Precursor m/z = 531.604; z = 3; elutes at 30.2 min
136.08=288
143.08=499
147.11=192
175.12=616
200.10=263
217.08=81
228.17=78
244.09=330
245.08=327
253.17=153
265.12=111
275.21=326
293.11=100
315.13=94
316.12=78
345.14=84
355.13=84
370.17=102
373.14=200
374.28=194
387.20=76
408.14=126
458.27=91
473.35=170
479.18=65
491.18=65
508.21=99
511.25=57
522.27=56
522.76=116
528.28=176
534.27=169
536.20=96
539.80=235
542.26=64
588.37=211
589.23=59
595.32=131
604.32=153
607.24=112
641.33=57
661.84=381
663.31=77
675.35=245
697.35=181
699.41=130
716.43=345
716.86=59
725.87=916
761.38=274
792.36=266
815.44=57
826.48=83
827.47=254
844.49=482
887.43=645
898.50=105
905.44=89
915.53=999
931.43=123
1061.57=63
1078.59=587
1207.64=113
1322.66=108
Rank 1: AAGADEYAQQDVVKK, very strong, 99%
Modifications: none
Theoretical neutral mass: 1591.7842 Da
Intensity explained: 72%
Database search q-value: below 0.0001
Order not fixed by the main ion series: none
Fragment assignments:
- 147.11: y1
- 275.21: y2
- 374.28: y3
- 473.35: y4
- 588.37: y5
- 716.43: y6
- 844.49: y7
- 915.53: y8
- 458.27: y8++
- 1078.59: y9
- 539.80: y9++
- 1207.64: y10
- 604.32: y10++
- 1322.66: y11
- 661.84: y11++
- 697.35: y12++
- 725.87: y13++
- 761.38: y14++
- 143.08: b2
- 200.10: b3
- 699.41: y6-NH3
- 826.48: y7-H2O
- 827.47: y7-NH3
- 898.50: y8-NH3
- 1061.57: y9-NH3
- 595.32: y10-H2O++
- 716.86: y13-H2O++
- 217.08: DE-CO internal
- 228.17: VK internal
- 244.09: QD internal
- 245.08: DE internal
- 265.12: EY-CO internal
- 293.11: EY internal
- 315.13: AGAD internal
- 316.12: ADE internal
- 373.14: GADE internal
- 408.14: DEY internal
- 479.18: ADEY internal
- 136.08: immonium Y

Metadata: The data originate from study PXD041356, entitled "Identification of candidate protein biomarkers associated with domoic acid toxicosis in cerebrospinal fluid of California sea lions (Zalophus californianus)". Taxonomy: Zalophus californianus. Conditions of this sample: material: cerebrospinal fluid; setting: stranded animals in rehabilitation, collected post-mortem. Proteins were digested with trypsin. Recorded on Orbitrap Fusion Lumos.